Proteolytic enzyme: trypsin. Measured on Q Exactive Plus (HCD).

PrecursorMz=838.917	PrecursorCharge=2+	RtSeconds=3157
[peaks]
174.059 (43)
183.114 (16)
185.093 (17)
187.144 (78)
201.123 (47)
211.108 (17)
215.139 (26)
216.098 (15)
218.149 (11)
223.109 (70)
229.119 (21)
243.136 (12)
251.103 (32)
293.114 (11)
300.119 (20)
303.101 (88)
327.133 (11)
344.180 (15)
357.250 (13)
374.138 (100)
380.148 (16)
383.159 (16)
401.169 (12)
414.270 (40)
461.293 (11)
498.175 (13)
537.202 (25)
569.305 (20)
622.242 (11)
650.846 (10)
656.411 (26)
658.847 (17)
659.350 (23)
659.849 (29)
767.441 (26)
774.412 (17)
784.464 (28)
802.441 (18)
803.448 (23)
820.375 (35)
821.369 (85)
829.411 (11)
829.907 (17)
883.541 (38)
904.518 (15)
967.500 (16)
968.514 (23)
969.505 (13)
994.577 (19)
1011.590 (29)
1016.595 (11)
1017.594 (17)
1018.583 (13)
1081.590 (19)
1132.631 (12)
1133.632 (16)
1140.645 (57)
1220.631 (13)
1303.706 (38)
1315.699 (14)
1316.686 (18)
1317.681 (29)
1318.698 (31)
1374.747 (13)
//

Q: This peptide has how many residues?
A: 13 residues.

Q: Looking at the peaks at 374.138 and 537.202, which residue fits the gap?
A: Spacing 163.064 -> tyrosine (Y), residue mass 163.063.

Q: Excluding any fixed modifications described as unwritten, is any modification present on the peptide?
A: The answer is yes: acetylation on the N-terminus and a diglycine remnant of ubiquitin on K9.

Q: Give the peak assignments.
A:
| m/z | ion |
|---|---|
| 174.059 | b1 |
| 303.101 | b2 |
| 357.250 | y3 |
| 374.138 | b3 |
| 414.270 | y4 |
| 537.202 | b4 |
| 656.411 | y5 |
| 767.441 | y6-NH3 |
| 784.464 | y6 |
| 829.907 | precursor-H2O++ |
| 883.541 | y7 |
| 994.577 | y8-NH3 |
| 1011.590 | y8 |
| 1140.645 | y9 |
| 1303.706 | y10 |
| 1374.747 | y11 |

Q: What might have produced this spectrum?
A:
1. [Acetyl]-MEAYEQVQK[GG]GPLK (prob. 99%)